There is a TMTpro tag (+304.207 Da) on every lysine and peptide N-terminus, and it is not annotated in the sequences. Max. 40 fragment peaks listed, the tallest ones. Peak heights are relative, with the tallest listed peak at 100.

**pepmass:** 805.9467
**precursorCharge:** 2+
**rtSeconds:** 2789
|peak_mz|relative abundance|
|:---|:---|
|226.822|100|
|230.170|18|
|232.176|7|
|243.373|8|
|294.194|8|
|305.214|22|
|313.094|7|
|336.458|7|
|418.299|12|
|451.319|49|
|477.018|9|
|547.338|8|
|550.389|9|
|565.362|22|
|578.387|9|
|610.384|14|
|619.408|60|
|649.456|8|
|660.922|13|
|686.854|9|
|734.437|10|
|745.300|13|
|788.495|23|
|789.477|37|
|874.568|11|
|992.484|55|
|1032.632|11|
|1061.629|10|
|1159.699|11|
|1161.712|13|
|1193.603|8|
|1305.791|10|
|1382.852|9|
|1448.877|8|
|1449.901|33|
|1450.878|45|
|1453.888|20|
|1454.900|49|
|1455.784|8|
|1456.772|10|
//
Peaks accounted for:
451.32: y1
619.41: y3
734.44: y4
1193.60: y8
418.30: b1
547.34: b2
992.48: b6
305.21: intact tag
Proposed sequence: LENSEDPAK [0.98]
PTMs: only the fixed ones
Formula: C57[13C]14H117N13[15N]4O24
Calculated mass: 1609.8808 Da
Precursor mass error: -1.2 ppm
From protein: histidine kinase (cheA, Q6MHS1)
Stretches of unproven order: N3-E5, P7-A8

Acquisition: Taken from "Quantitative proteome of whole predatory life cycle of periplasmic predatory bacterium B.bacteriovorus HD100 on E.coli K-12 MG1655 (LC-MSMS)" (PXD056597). The biological material was derived from Bdellovibrio bacteriovorus HD100. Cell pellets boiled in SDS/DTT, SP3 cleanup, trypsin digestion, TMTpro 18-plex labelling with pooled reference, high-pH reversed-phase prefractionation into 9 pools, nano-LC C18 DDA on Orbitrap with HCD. Conditions of this sample: strain: HD100 and K-12 MG1655; material: cell pellet; genotype: wild type; medium: Ca/HEPES buffer. Digestion of the proteins employed trypsin. The spectra were recorded on Orbitrap Fusion Lumos.